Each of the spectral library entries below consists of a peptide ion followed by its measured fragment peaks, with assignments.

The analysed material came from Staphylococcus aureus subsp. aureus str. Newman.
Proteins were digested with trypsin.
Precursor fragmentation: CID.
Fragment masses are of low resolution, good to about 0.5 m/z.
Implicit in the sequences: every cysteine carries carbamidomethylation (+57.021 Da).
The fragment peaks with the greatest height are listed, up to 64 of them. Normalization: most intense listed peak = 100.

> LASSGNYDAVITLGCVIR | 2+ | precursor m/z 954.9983
547.36 = 9 (y4)
604.33 = 64 (y5)
657.37 = 6
717.40 = 27 (y6)
756.62 = 8
758.53 = 5
776.47 = 5
777.36 = 5
785.19 = 4
790.55 = 7
792.41 = 6
808.44 = 13 (b8)
812.65 = 8
818.50 = 99 (y7)
851.08 = 4
853.72 = 7
862.58 = 16
866.56 = 13
879.47 = 8 (b9)
886.43 = 8
888.61 = 4
900.39 = 5
919.61 = 6
925.70 = 6
928.31 = 10
931.60 = 100 (y8)
932.31 = 9
936.89 = 13
942.74 = 13
943.51 = 5
960.46 = 5 (b10-H2O)
978.46 = 14 (b10)
994.21 = 9
1001.56 = 6
1030.67 = 37 (y9)
1047.01 = 12
1050.53 = 6
1067.65 = 6
1073.70 = 8 (b11-H2O)
1074.63 = 5
1091.59 = 18 (b11)
1101.78 = 23 (y10)
1103.63 = 4
1107.52 = 5
1152.33 = 4
1160.93 = 12
1161.78 = 7
1174.66 = 6 (b12-H2O)
1192.48 = 7
1201.77 = 6
1209.34 = 5
1216.76 = 40 (y11)
1217.85 = 8 (y11 13C)
1238.39 = 5
1287.78 = 11 (b13-H2O)
1299.24 = 7
1305.72 = 7 (b13)
1316.74 = 13
1317.52 = 11
1348.81 = 5
1362.78 = 4
1379.82 = 17 (y12)
1437.69 = 8
1551.00 = 7 (y14)
Confidence: confident

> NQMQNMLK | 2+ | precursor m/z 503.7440
209.12 = 3
226.07 = 7 (b2-NH3)
243.12 = 18 (b2)
260.18 = 4 (y2)
281.13 = 3
357.31 = 3
373.37 = 3
374.21 = 10 (b3)
391.26 = 5 (y3)
429.49 = 3
437.73 = 6
440.93 = 7
446.61 = 12 (y7²⁺)
451.76 = 3
457.31 = 3
458.49 = 4
459.53 = 7
464.99 = 5
465.77 = 5
468.36 = 4
469.51 = 4
471.50 = 4
472.54 = 4
474.58 = 6
475.42 = 3
476.66 = 4
478.02 = 11
479.37 = 3
481.17 = 8
482.04 = 4
485.44 = 22
486.53 = 100
487.35 = 6
488.30 = 5
489.15 = 3
491.34 = 6
492.14 = 7
494.21 = 23
494.98 = 49 (precursor-H2O²⁺)
581.50 = 3
611.57 = 4
614.50 = 6
616.44 = 8
619.36 = 4
625.24 = 5
631.14 = 3
633.42 = 30 (y5)
634.57 = 5 (y5 13C)
648.29 = 7
649.11 = 5
655.77 = 5
661.58 = 3
662.53 = 6
697.77 = 4
730.42 = 5 (b6-NH3)
743.54 = 4
747.39 = 4
764.45 = 86 (y6)
826.40 = 3
843.54 = 6
858.57 = 3
859.70 = 5
860.62 = 6
902.53 = 12
Confidence: confident

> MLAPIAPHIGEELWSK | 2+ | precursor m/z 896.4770
316.16 = 4 (b3)
450.49 = 4
526.42 = 5 (b5)
533.40 = 6 (y4)
549.83 = 6 (y9²⁺)
569.40 = 4 (a6)
597.31 = 9 (b6)
598.37 = 10 (y10²⁺)
633.93 = 10 (y11²⁺)
662.48 = 3 (y5)
690.47 = 4 (y12²⁺)
709.53 = 5
738.15 = 4
738.95 = 100 (y13²⁺)
740.26 = 4
758.04 = 4
765.38 = 5
774.41 = 39 (y14²⁺ or y6-NH3)
786.29 = 10
788.68 = 5
799.11 = 7
803.75 = 4
813.68 = 4
830.80 = 5
832.62 = 4
839.55 = 8
845.09 = 4
848.44 = 17 (y7)
858.25 = 5
861.29 = 4
868.41 = 5
872.65 = 4
878.38 = 11
879.41 = 9
880.42 = 4
884.17 = 3
885.27 = 5
916.65 = 5 (a9)
931.95 = 4
944.59 = 8
948.14 = 6
955.51 = 5
959.47 = 7
961.61 = 7 (y8)
962.63 = 4 (y8 13C)
975.26 = 4
981.63 = 4
1040.03 = 4
1061.69 = 12
1062.75 = 4
1098.40 = 5
1118.23 = 4
1119.81 = 5
1156.67 = 7
1169.66 = 5
1195.62 = 72 (y10)
1196.48 = 5 (y10 13C)
1206.96 = 12
1216.55 = 4
1249.80 = 4
1266.82 = 17 (y11)
1372.83 = 9 (b13)
1476.92 = 14 (y13)
1558.88 = 6 (b14)
Confidence: confident